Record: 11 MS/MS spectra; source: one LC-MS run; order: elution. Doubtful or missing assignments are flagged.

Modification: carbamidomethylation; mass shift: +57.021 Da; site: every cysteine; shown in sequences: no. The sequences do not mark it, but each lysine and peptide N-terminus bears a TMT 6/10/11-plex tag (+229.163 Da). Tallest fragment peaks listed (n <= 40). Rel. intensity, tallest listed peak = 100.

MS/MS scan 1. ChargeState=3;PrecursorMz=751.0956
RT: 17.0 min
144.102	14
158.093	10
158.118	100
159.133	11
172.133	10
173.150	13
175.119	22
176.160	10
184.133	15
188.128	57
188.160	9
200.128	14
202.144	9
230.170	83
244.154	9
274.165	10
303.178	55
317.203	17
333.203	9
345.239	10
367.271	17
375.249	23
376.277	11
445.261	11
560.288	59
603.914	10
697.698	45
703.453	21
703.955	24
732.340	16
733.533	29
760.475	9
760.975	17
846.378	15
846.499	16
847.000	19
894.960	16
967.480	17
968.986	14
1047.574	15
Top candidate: SQDGN[Deamidated]NAEKDKK
Est. probability: 95%
Mods: deamidation on N5
Elemental formula: C84[13C]16H167N21[15N]4O32
Error: +1.0 ppm
Bonds covered: 7 of 11
Order taken from the database: G4-N5, A7-D10
Annotation: 230.170 -> whole tag, 317.203 -> b1, 367.271 -> y2^2, 376.277 -> y1, 445.261 -> b2, 560.288 -> b3, 703.453 -> y6^2, 703.955 -> y6^2 iso1, 732.340 -> b5, 733.533 -> y2, 760.475 -> y7^2, 846.378 -> b6, 846.499 -> y9^2, 847.000 -> y9^2 iso1

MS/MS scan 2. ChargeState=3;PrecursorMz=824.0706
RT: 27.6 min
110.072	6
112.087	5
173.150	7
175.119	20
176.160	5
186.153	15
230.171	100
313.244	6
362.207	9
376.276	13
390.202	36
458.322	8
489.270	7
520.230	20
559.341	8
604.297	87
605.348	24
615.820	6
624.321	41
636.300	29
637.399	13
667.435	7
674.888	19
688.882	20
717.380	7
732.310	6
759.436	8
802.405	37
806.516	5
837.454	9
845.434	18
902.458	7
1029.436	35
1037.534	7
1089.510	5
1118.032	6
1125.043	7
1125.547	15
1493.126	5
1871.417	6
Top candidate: CVDLQSSKPAEM[Oxidation]EACNR picked at isotope +1
Est. probability: 98%
Mods: oxidation on M12
Elemental formula: C94[13C]8H171N27[15N]2O35S3
Bonds covered: 9 of 16
Order taken from the database: S6-K8, P9-E11, M12-E13, A14-N16
Annotation: 112.087 -> Imm-R-NH3, 175.119 -> y1, 230.171 -> whole tag, 362.207 -> a1, 390.202 -> b1, 489.270 -> b2, 520.230 -> y4, 604.297 -> b3, 688.882 -> b8^2, 717.380 -> b4, 732.310 -> y6-CH4SO, 802.405 -> precursor-CH4SO^3, 837.454 -> b11^2, 845.434 -> b5, 902.458 -> b12-NH3^2

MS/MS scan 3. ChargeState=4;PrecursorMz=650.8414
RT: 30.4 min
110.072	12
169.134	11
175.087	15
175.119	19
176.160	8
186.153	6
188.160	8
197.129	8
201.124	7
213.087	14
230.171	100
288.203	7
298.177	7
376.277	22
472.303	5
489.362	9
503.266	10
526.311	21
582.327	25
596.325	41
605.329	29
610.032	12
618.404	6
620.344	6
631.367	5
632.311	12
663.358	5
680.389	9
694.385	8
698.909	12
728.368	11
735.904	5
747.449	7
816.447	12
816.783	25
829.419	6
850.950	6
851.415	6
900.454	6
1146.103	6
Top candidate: GSEEW[Oxidation]KPVTPDATSDTHLR
Est. probability: 90%
Mods: oxidation on W5
Elemental formula: C107[13C]8H180N28[15N]2O38
Error: +3.1 ppm
Bonds covered: 10 of 18
Order taken from the database: G1-E3, W5-K6, P7-V8, T9-D11, S14-D15, T16-H17
Annotation: 110.072 -> Imm-H, 175.119 -> y1, 230.171 -> whole tag, 288.203 -> y2, 298.177 -> internal PVT, 503.266 -> b3, 526.311 -> y4, 596.325 -> b6^2, 632.311 -> b4, 694.385 -> b8^2, 728.368 -> y6, 735.904 -> b9-H2O^2, 829.419 -> y7, 850.950 -> b11^2, 900.454 -> y8

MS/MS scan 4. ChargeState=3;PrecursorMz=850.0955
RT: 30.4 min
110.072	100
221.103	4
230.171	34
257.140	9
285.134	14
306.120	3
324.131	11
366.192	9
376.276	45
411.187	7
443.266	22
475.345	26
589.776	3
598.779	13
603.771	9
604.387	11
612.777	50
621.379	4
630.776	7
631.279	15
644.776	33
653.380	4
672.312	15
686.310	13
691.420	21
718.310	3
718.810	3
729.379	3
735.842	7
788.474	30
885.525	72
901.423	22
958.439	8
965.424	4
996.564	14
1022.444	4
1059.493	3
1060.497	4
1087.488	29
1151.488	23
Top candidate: M[Oxidation]SNSQGDGEHFVQPPSEVK picked at isotope +1
Est. probability: 99%
Mods: oxidation on M1
Elemental formula: C103[13C]8H173N27[15N]2O37S
Bonds covered: 11 of 18
Order taken from the database: M1-D7, V12-Q13
Annotation: 110.072 -> Imm-H, 230.171 -> whole tag, 257.140 -> internal HF-CO, 285.134 -> internal HF, 306.120 -> internal GEH-H2O, 324.131 -> internal GEH, 376.276 -> y1, 411.187 -> internal PPSE, 443.266 -> y6^2, 475.345 -> y2, 604.387 -> y3, 644.776 -> b10^2, 691.420 -> y4, 718.310 -> b11^2, 718.810 -> b11^2 iso1, 729.379 -> b5-CH4SO, 788.474 -> y5, 885.525 -> y6, 901.423 -> b7-CH4SO, 958.439 -> b8-CH4SO, 965.424 -> b7, 996.564 -> y7-NH3, 1022.444 -> b8, 1087.488 -> b9-CH4SO, 1151.488 -> b9

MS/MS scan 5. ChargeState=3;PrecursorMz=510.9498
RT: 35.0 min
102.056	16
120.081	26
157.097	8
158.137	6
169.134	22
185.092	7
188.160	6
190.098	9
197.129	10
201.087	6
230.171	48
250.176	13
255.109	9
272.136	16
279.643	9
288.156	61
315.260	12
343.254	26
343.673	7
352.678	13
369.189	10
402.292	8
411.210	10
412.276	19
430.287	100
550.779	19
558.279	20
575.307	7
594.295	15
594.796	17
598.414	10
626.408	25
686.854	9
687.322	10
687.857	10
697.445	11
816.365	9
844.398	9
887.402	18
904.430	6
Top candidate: unknown

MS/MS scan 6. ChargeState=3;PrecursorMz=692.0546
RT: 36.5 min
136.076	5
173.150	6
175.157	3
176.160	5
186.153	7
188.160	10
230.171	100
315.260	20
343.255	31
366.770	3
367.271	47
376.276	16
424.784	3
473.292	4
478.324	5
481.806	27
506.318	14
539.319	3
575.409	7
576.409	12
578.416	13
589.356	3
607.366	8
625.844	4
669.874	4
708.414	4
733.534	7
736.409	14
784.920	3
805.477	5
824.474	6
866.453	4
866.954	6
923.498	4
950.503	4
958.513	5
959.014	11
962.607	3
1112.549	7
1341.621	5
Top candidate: LYTEAW[Trp->Kynurenin]DNDKK
Est. probability: 85%
Mods: oxidation to kynurenine on W6
Elemental formula: C85[13C]12H151N18[15N]3O28
Error: +3.3 ppm
Bonds covered: 9 of 10
Order taken from the database: A5-W6
Annotation: 136.076 -> Imm-Y, 230.171 -> whole tag, 315.260 -> a1, 343.255 -> b1, 367.271 -> y2^2, 376.276 -> y1, 424.784 -> y3^2, 473.292 -> y4-NH3^2, 478.324 -> a2, 481.806 -> y4^2, 506.318 -> b2, 539.319 -> y5^2, 589.356 -> b3-H2O, 607.366 -> b3, 625.844 -> y6-NH3^2, 669.874 -> y7^2, 708.414 -> a4, 733.534 -> y2, 736.409 -> b4, 784.920 -> y9^2, 866.453 -> y10^2, 866.954 -> y10^2 iso1, 962.607 -> y4, 1112.549 -> b7, 1341.621 -> b9

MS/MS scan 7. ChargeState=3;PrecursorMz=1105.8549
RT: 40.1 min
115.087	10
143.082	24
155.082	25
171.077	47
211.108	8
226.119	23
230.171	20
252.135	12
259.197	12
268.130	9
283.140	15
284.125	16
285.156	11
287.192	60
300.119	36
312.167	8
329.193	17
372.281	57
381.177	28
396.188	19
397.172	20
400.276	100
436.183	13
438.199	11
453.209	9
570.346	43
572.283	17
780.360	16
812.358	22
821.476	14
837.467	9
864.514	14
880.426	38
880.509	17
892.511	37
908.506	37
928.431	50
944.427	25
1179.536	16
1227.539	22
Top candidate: GLP[Oxidation]GPP[Oxidation]GAP[Oxidation]GPQGFQGPP[Oxidation]GEP[Oxidation]GEP[Oxidation]GGSGPMGPR
Est. probability: 30%
Annotation: 143.082 -> internal P[Oxidation]G-CO, 155.082 -> internal GP, 171.077 -> internal P[Oxidation]G, 211.108 -> internal PP[Oxidation], 226.119 -> internal PQ, 230.171 -> whole tag, 259.197 -> a1, 268.130 -> internal P[Oxidation]GP, 283.140 -> internal GPQ, 287.192 -> b1, 300.119 -> internal P[Oxidation]GE, 312.167 -> y3-NH3, 329.193 -> y3, 372.281 -> a2, 381.177 -> internal P[Oxidation]GPP[Oxidation], 396.188 -> internal P[Oxidation]GPQ, 397.172 -> internal PP[Oxidation]GE, 400.276 -> b2, 438.199 -> internal P[Oxidation]GPP[Oxidation]G, 453.209 -> internal P[Oxidation]GPQG, 570.346 -> b4, 812.358 -> y17^2, 837.467 -> b7, 880.509 -> a8, 908.506 -> b8, 928.431 -> y10, 1227.539 -> y13

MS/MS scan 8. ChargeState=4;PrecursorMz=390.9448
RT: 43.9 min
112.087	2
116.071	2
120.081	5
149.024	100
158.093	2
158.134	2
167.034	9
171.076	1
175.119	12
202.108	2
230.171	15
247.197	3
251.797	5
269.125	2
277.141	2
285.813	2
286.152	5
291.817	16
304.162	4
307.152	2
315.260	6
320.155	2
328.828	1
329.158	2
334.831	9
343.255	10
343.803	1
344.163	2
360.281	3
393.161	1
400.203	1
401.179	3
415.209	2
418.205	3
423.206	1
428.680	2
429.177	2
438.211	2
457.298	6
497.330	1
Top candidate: INTSAFELNER and a calcium ion in place of two protons (+37.947 Da), position not fixed by the fragments
Est. probability: 90%
Annotation: 112.087 -> Imm-R-NH3, 120.081 -> Imm-F, 158.093 -> y1-NH3, 175.119 -> y1, 230.171 -> whole tag, 286.152 -> y2-H2O, 304.162 -> y2, 315.260 -> a1, 343.255 -> b1, 401.179 -> y3-NH3, 418.205 -> y3, 457.298 -> b2

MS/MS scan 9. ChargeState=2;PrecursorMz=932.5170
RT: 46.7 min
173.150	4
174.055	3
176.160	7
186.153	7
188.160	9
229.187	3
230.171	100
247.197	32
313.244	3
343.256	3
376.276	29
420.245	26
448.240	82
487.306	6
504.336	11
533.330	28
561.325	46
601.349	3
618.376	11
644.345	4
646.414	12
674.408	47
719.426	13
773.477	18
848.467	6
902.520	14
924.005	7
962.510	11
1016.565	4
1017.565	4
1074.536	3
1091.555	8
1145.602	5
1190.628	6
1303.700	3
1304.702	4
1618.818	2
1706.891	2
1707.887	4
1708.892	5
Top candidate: W[Dioxidation]LLVENETNQK
Est. probability: 90%
Mods: dioxidation on W1
Elemental formula: C77[13C]8H136N18[15N]2O26
Error: +2.7 ppm
Bonds covered: 10 of 10
Order taken from the database: none
Annotation: 230.171 -> whole tag, 376.276 -> y1, 420.245 -> a1, 448.240 -> b1, 487.306 -> y2-NH3, 504.336 -> y2, 533.330 -> a2, 561.325 -> b2, 601.349 -> y3-NH3, 618.376 -> y3, 646.414 -> a3, 674.408 -> b3, 719.426 -> y4, 773.477 -> b4, 848.467 -> y5, 902.520 -> b5, 924.005 -> precursor-NH3^2, 962.510 -> y6, 1016.565 -> b6, 1017.565 -> b6 iso1, 1074.536 -> y7-NH3, 1091.555 -> y7, 1145.602 -> b7, 1190.628 -> y8, 1303.700 -> y9, 1304.702 -> y9 iso1

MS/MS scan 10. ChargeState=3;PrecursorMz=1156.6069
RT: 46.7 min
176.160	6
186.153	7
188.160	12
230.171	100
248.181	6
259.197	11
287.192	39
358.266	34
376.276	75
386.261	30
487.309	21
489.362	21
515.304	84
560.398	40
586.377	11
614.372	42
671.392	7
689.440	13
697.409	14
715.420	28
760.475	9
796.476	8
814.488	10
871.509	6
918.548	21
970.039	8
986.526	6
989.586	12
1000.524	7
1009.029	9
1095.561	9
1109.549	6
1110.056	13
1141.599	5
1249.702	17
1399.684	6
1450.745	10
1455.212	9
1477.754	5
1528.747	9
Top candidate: GVEVTVGHEQEEGGKWPYAGTAEAIK + a potassium ion in place of a proton (+37.956 Da) (site open)
Est. probability: 90%
Annotation: 230.171 -> whole tag, 259.197 -> a1, 287.192 -> b1, 358.266 -> a2, 376.276 -> y1, 386.261 -> b2, 487.309 -> a3, 489.362 -> y2, 515.304 -> b3, 560.398 -> y3, 586.377 -> a4, 614.372 -> b4, 689.440 -> y4, 697.409 -> b5-H2O, 715.420 -> b5, 760.475 -> y5, 796.476 -> b6-H2O, 814.488 -> b6, 871.509 -> b7, 918.548 -> y7, 989.586 -> y8, 1110.056 -> b16^2, 1249.702 -> y10

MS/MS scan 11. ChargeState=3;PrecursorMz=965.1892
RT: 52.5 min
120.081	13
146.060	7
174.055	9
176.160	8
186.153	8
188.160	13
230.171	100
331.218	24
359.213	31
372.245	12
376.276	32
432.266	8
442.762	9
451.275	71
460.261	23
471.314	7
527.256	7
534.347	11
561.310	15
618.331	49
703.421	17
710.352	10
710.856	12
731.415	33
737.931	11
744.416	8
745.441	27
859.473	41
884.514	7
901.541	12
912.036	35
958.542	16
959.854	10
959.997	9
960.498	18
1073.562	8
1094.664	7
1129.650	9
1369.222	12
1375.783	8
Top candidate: ETTGIQVW[Dioxidation]NEVFVIDRPNGTK
Est. probability: 85%
Mods: dioxidation on W8
Elemental formula: C123[13C]8H207N31[15N]2O40
Error: +2.4 ppm
Bonds covered: 14 of 20
Order taken from the database: W8-E10, F12-V13, I14-D15, P17-N18, G19-T20
Annotation: 120.081 -> Imm-F, 230.171 -> whole tag, 331.218 -> a1, 359.213 -> b1, 376.276 -> y1, 432.266 -> a2, 442.762 -> y6-NH3^2, 451.275 -> y6^2, 460.261 -> b2, 534.347 -> y3, 561.310 -> b3, 618.331 -> b4, 703.421 -> a5, 731.415 -> b5, 737.931 -> y11^2, 745.441 -> y5, 859.473 -> b6, 884.514 -> y6-NH3, 901.541 -> y6, 958.542 -> b7, 959.997 -> y14-NH3^2, 960.498 -> y14-NH3^2 iso1, 1073.562 -> y16-NH3^2, 1129.650 -> y8, 1375.783 -> y10

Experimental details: Biological source: Mus musculus. Conditions of this sample: strain: C57BL/6 background; material: tibialis anterior muscle; health: mixed: healthy and Duchenne muscular dystrophy models; time: 80 weeks of age; multiplexed genotypes: wild type, mdx, mdx52 (3 mice each); fraction: IEF fraction 59. Protease: trypsin. Instrument and fragmentation method: Q Exactive, HCD.